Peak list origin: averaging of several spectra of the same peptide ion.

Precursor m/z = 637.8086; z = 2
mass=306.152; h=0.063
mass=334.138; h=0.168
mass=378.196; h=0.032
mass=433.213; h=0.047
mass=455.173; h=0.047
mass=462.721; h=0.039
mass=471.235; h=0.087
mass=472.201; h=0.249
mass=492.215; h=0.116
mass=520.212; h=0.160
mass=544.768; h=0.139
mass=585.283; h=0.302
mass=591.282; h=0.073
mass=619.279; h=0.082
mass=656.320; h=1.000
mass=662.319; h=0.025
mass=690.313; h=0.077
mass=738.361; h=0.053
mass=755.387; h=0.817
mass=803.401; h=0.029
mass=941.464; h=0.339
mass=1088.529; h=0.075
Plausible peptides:
1. GEFWVAIHC(cam)R - 99%
Chemical formula: C58H83N17O14S; Theoretical neutral mass: 1273.6026 Da; Intensity explained: 98%; Order taken from the database: G1-E2, H8-R10
Assignments: 656.32 y5 | 755.39 y6 | 941.46 y7 | 585.28 y4 | 472.20 y3 | 334.14 b3 | 520.21 b4 | 544.77 y8^2 | 492.22 a4 | 471.24 y7^2 | 619.28 b5 | 690.31 b6 | 1088.53 y8 | 591.28 a5 | 738.36 y6-NH3 | 433.21 internal FWV | 455.17 y3-NH3 | 462.72 y7-NH3^2 | 378.20 y6^2 | 803.40 b7 | 662.32 a6

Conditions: Organism of origin: Zea mays. The technique used to fragment the peptides was CID.